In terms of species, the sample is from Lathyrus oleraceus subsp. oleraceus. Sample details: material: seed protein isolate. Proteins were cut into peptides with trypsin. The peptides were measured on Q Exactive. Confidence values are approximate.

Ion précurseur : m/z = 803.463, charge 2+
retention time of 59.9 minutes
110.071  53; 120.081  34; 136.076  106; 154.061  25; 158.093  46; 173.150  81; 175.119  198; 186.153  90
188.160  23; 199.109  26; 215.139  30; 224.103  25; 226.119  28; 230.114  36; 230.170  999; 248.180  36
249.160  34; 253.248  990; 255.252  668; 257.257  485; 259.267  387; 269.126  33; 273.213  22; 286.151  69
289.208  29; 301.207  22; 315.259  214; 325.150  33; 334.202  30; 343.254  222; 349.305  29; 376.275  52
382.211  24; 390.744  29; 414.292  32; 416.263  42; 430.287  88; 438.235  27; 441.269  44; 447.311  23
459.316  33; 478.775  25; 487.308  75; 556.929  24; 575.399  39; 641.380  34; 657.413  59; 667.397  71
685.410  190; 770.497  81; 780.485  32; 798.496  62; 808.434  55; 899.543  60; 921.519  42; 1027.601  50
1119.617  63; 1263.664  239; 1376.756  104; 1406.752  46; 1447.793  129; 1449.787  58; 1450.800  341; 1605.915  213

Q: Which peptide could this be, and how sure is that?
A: [+229.1629]-LSGPTLTQYLQR
ID confidence: very strong
Runners-up: none found

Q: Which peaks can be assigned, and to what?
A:
175.119 y1
416.263 y3
808.434 y6
921.519 y7
1119.617 y9
1263.664 y11
343.254 b1
430.287 b2
487.308 b3
685.410 b5
798.496 b6
899.543 b7
1027.601 b8
158.093 y1-NH3
286.151 y2-NH3
667.397 b5-H2O
780.485 b6-H2O
315.259 a1
459.316 a3
657.413 a5
770.497 a6
1605.915 prec
136.076 Y immonium
230.170 whole tag

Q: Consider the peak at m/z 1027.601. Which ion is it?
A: m/z 1027.601, ion b8, the first 8 residues (LSGPTLTQ), charge 1+.

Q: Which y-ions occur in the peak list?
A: y1, y3, y6, y7, y9 and y11.

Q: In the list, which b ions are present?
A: b1, b2, b3, b5, b6, b7 and b8.